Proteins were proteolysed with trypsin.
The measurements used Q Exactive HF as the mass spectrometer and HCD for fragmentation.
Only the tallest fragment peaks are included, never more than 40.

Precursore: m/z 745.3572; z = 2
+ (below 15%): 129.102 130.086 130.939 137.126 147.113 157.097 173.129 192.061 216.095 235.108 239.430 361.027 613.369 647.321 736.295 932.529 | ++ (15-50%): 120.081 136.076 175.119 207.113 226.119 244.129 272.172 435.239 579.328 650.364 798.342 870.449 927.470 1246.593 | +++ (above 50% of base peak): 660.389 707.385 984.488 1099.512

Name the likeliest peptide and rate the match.
VGSFDGGYGAGYLAR [0.99]

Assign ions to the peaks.
* 175.119 = y(1)
* 579.328 = y(5)
* 650.364 = y(6)
* 707.385 = y(7)
* 870.449 = y(8)
* 927.470 = y(9)
* 984.488 = y(10)
* 1099.512 = y(11)
* 1246.593 = y(12)
* 157.097 = b(2)
* 244.129 = b(3)
* 226.119 = b(3)-H2O
* 129.102 = a(2)
* 207.113 = int(SF-CO)
* 235.108 = int(SF)
* 120.081 = immonium F
* 136.076 = immonium Y

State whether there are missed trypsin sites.
It has none.

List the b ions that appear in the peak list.
b2 and b3.